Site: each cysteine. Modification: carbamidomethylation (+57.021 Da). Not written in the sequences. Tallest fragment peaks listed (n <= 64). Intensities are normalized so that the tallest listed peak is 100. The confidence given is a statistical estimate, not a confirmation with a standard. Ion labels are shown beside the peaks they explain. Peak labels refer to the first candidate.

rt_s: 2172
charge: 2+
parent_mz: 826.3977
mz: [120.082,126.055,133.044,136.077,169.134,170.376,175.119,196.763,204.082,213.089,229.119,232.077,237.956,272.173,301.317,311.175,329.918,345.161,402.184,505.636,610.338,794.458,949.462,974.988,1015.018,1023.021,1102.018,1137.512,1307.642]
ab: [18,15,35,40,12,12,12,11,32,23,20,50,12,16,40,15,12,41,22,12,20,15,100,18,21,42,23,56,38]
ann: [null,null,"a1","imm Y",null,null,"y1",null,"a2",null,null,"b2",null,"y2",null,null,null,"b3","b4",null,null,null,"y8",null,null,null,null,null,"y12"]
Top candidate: CALGLGMPCGVYTPR (near certain)
PTMs: only the fixed ones
Chemical formula: C70H114N20O20S3
Calculated mass: 1650.7680 Da
Intensity explained: 49%
Bond coverage: 6 of 14
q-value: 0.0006
Protein's organism: Homo sapiens
Neutral mass: 1650.781 Da
Cleavage: one end was not made by the enzyme
Order taken from the database: C1-A2, L5-M7, P8-T13

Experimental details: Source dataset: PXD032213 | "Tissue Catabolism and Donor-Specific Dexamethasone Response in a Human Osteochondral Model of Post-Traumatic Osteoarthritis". Taxon: Homo sapiens. Pooled culture medium (50 µL) and cartilage tissue digested with trypsin; nanoLC (EASY-nLC 1000, PepMap C18 25 cm) coupled to Q Exactive HF-X, DDA, label-free top-3 peptide quantification in Proteome Discoverer. The sample: material: explant culture medium; clinical group: normal (Collins grade 0-1); treatment: mechanical injury + TNF-alpha/IL-6/sIL-6R; dose: 60% strain impact; 25 ng/mL TNF-alpha + 50 ng/mL IL-6 + 250 ng/mL sIL-6R; time: pooled medium days 3-21; medium: low-glucose phenol red-free DMEM. enzyme=trypsin. Which instrument and fragmentation? Q Exactive HF-X and HCD.